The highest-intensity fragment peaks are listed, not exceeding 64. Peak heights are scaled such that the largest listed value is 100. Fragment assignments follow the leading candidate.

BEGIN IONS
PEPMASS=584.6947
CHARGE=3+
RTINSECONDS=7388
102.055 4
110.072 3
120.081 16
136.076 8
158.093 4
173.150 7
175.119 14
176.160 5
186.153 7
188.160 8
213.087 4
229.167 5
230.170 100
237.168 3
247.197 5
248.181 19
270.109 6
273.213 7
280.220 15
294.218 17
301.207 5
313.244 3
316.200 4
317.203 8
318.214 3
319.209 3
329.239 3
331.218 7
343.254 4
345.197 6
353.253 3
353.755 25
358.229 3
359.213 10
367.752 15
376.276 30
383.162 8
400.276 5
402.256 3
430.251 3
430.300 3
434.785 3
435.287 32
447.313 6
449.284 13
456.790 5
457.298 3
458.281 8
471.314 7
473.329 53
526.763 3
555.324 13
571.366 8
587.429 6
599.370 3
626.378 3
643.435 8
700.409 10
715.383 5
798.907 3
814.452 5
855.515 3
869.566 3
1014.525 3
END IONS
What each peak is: y1 = 376.276; y2 = 473.329; y2^2+ = 237.168; y4 = 643.435; y6 = 855.515; b1 = 587.429; b1^2+ = 294.218; b2^2+ = 367.752; b3^2+ = 449.284; b5^2+ = 555.324; a3 = 869.566; PDG internal = 270.109; imm F = 120.081; imm Y = 136.076; intact tag = 230.170
Top candidate: [+229.1629]-K[+229.1629]FYPDGLPK[+229.1629] - 0.99
Precursor error: +1.8 ppm
Protein match: ATP-dependent metalloprotease FtsH (EMIHUDRAFT_416950, R1BCR3)
Species: Emiliania huxleyi
Order not shown by the fragments: P4-D5, G6-L7

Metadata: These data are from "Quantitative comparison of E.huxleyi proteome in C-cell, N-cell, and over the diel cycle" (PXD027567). The sample material stems from Emiliania huxleyi. The proteins underwent trypsin digestion. Instrument used: Q Exactive HF. Fragmentation used: HCD.